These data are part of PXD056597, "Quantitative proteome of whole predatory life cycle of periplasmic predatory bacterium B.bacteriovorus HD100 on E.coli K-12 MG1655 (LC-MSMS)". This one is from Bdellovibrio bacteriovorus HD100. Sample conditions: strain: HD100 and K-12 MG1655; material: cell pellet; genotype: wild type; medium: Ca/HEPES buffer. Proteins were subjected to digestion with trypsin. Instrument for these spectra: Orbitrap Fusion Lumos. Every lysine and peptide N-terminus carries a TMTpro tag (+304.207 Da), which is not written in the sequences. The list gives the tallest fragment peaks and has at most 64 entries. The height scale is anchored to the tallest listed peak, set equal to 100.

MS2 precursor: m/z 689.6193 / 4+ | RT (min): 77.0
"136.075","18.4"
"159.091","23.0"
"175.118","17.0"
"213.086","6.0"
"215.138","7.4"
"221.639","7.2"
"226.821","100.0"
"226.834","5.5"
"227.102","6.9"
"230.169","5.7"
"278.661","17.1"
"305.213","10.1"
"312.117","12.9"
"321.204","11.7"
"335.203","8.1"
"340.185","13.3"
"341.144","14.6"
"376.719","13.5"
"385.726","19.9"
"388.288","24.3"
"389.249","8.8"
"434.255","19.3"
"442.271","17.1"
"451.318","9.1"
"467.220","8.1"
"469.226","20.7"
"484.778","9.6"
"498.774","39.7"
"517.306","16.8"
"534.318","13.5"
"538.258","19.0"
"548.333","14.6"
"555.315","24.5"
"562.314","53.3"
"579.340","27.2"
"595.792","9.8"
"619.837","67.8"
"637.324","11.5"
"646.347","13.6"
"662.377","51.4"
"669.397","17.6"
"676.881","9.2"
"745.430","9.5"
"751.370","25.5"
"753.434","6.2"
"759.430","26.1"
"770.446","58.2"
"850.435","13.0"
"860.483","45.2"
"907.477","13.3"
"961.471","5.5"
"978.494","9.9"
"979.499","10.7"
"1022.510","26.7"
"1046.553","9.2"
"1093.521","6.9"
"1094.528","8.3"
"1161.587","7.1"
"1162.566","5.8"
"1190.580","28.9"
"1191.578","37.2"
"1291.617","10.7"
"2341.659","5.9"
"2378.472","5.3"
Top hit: HNITPEIELITPDQVNVAYER [confident, 99%]
Formula: C116[13C]7H196N30[15N]2O39
Explained intensity: 52%
Cleavages seen: 18 of 20
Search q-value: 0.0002
Residues whose order the peaks leave open: Y19-E20
Ion assignments:
175.118,y1
467.220,y3
538.258,y4
637.324,y5
751.370,y6
850.435,y7
978.494,y8
1093.521,y9
1190.580,y10
595.792,y10 2+
1291.617,y11
442.271,b1
221.639,b1 2+
278.661,b2 2+
669.397,b3
335.203,b3 2+
770.446,b4
385.726,b4 2+
434.255,b5 2+
498.774,b6 2+
555.315,b7 2+
619.837,b8 2+
961.471,y8-NH3
376.719,b4-H2O 2+
213.086,PD internal
215.138,IT internal
227.102,PE internal
340.185,PEI internal
341.144,PDQ internal
469.226,PEIE internal
136.075,imm. Y
305.213,whole tag
979.499,y8 M+1
1094.528,y9 M+1
1191.578,y10 M+1